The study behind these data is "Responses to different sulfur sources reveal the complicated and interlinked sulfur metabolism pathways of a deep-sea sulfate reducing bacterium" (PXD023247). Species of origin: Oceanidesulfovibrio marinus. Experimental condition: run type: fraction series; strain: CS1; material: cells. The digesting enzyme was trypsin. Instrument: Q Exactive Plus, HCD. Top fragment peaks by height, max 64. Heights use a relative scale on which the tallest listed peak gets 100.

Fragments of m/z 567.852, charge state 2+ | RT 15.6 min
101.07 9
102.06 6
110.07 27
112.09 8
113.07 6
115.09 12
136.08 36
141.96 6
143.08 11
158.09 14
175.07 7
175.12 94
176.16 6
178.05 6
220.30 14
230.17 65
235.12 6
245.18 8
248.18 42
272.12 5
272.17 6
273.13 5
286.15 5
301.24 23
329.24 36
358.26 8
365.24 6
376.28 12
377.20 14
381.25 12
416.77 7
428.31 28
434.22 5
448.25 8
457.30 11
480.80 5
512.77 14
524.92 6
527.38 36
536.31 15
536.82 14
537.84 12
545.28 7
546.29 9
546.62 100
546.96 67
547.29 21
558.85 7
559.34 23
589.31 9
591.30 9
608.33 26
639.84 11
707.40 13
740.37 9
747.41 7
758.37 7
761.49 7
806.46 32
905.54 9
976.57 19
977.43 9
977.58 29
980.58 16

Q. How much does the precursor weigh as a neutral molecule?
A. Taking the proton mass 1.00728 off the m/z and then multiplying by 2 gives 1133.689 Da.

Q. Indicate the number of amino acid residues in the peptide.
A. Residues: 8.

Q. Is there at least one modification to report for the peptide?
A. Yes, it carries a TMT 6/10/11-plex tag on the N-terminus.

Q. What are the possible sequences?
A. [TMT6plex]-VVVPHAQR
How sure: very high, 99%

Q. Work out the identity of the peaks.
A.
- imm Q, 101.07
- imm H, 110.07
- imm R-NH3, 112.09
- y1-NH3, 158.09
- y1, 175.12
- intact tag, 230.17
- y2-NH3, 286.15
- a1, 301.24
- b1, 329.24
- b5++, 381.25
- b6++, 416.77
- b2, 428.31
- internal-PHAQ, 434.22
- b7++, 480.80
- b3, 527.38
- precursor-H2O++, 558.85
- precursor-NH3++, 559.34
- y5-NH3, 591.30
- y5, 608.33
- y6, 707.40
- b5, 761.49
- y7, 806.46

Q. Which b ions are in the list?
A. b1, b2, b3, b5, b6 and b7.

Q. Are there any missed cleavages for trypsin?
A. Missed sites: 0.